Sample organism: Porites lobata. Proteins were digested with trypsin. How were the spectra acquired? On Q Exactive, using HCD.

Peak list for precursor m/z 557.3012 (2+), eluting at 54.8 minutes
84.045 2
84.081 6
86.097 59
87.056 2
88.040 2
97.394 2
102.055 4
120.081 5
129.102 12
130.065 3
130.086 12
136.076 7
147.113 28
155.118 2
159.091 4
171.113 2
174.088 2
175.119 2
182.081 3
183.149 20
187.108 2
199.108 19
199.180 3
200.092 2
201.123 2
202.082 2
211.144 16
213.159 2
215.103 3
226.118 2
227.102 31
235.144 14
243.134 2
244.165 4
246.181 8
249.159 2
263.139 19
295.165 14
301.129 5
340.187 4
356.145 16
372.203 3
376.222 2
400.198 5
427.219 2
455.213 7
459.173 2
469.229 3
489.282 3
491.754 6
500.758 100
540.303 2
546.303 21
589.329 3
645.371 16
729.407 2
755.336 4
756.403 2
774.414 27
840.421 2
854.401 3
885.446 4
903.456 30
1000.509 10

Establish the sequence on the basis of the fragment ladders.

A neutral mass of 1112.588 Da follows from the precursor at m/z 557.3012 with charge 2+.

y ions: C-terminus first, starting mass water plus a proton (19.018):
y1 147.113: +128.095 = K
y2 246.181: +99.068 = V
y4 489.282: +243.101 = perhaps D + Q, or E + N, or G + W (order unknown)
y5 546.303: +57.021 = G
y6 645.371: +99.068 = V
y7 774.414: +129.043 = E
y8 903.456: +129.042 = E
y9 1000.509: +97.053 = P
Beyond the last y ion, up to the whole peptide (MH+): 113.09 = L/I

In the b series, reading runs from the N-terminus and begins at a proton (1.007):
b2 211.144: +210.137 = perhaps L/I + P (order unknown)
b3 340.187: +129.043 = E
b4 469.229: +129.042 = E

Partial sequence: LPEEVG[243.101 Da]VK. Any L could be I.

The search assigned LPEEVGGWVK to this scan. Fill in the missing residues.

Gap 243.101 -> GW (243.101)
Whole peptide: calculated 1112.587 Da, measured 1112.588.

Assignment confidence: 99%
Peak identities: 84.045 (imm. E-H2O), 84.081 (imm. K-NH3), 86.097 (imm. L/I), 102.055 (imm. E), 129.102 (y1-H2O), 130.086 (y1-NH3), 147.113 (y1), 159.091 (imm. W), 183.149 (a2), 199.108 (int(PE-CO)), 211.144 (b2), 227.102 (int(PE)), 246.181 (y2), 301.129 (int(GGW)), 340.187 (b3), 356.145 (int(PEE)), 400.198 (int(VGGW)), 455.213 (int(PEEV)), 469.229 (b4), 489.282 (y4), 491.754 (y9-H2O^2), 500.758 (y9^2), 546.303 (y5), 645.371 (y6), 756.403 (y7-H2O), 774.414 (y7), 885.446 (y8-H2O), 903.456 (y8), 1000.509 (y9)